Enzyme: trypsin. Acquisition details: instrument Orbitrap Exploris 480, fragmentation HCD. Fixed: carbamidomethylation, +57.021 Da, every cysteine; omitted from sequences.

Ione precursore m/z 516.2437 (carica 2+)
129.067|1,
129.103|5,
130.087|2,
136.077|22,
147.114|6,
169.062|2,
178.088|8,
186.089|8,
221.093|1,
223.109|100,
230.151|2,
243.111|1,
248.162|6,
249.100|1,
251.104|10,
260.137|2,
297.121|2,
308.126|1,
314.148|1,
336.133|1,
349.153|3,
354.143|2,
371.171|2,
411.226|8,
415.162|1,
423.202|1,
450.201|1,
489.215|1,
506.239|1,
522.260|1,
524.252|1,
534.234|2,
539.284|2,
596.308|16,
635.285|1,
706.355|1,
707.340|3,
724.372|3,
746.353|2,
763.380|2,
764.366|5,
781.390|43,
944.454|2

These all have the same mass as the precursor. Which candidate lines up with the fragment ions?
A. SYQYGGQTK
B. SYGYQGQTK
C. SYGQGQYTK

C
Matched b and y ion counts: 5 for A, 7 for B and 10 for C.

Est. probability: 99%
Marked peaks: 223.109 = a2 | 781.390 = y7 | 136.077 = imm(Y) | 596.308 = y5 | 251.104 = b2 | 411.226 = y3 | 186.089 = internal-GQ | 248.162 = y2 | 147.114 = y1 | 764.366 = y7-NH3 | 129.103 = y1-H2O | 707.340 = y6-NH3 | 724.372 = y6 | 349.153 = internal-YGQ | 371.171 = internal-GQGQ | 763.380 = y7-H2O | 130.087 = y1-NH3 | 944.454 = y8 | 230.151 = y2-H2O | 539.284 = y4 | 522.260 = y4-NH3 | 450.201 = internal-GQYT | 706.355 = y6-H2O | 243.111 = internal-GQG | 314.148 = internal-QGQ | 308.126 = b3 | 221.093 = internal-YG